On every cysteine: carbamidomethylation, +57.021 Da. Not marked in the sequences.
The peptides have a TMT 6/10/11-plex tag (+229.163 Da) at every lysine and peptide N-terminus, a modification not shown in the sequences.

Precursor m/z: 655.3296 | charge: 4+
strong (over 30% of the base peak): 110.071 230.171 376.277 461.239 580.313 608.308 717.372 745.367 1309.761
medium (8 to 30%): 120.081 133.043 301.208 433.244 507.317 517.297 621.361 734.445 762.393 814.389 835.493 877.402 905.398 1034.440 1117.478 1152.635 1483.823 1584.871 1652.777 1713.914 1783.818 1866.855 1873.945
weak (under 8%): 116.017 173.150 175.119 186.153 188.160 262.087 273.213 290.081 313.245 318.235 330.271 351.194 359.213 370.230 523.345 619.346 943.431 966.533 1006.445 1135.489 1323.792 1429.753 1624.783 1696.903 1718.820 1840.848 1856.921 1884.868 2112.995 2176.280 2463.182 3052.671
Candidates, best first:
1) ACFHCETCKMTLNMK (high)
Precursor error: -0.9 ppm | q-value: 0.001
Peaks accounted for:
376.277 y1
507.317 y2
621.361 y3
734.445 y4
835.493 y5
966.533 y6
1323.792 y7
1483.823 y8
1584.871 y9
1713.914 y10
1873.945 y11
301.208 b1
461.239 b2
608.308 b3
745.367 b4
905.398 b5
1034.440 b6
1135.489 b7
1652.777 b9
1783.818 b10
1884.868 b11
359.213 y4-NH3++
1856.921 y11-NH3
1117.478 b7-H2O
1866.855 b11-H2O
273.213 a1
433.244 a2
580.313 a3
717.372 a4
877.402 a5
1006.445 a6
1624.783 a9
262.087 int(TC)
290.081 int(CE)
619.346 int(TCK)
110.071 imm H
120.081 imm F
133.043 imm C(cam)
230.171 cleaved tag

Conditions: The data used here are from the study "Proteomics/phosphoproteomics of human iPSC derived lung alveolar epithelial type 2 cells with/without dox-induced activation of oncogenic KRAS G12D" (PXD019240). The sample comes from Homo sapiens. Sample details: strain: iPSC line with NKX2-1 GFP and SFTPC tdTomato reporters; material: iPSC-derived alveolar epithelial type 2 cells; genotype: doxycycline-inducible KRAS G12D in AAVS1; extract: whole proteome; tmt mix: doxycycline vs vehicle. Digestion protease: trypsin. The instrument was Q Exactive HF-X. Fragments with a clear isotope pattern were recalculated as singly charged ions.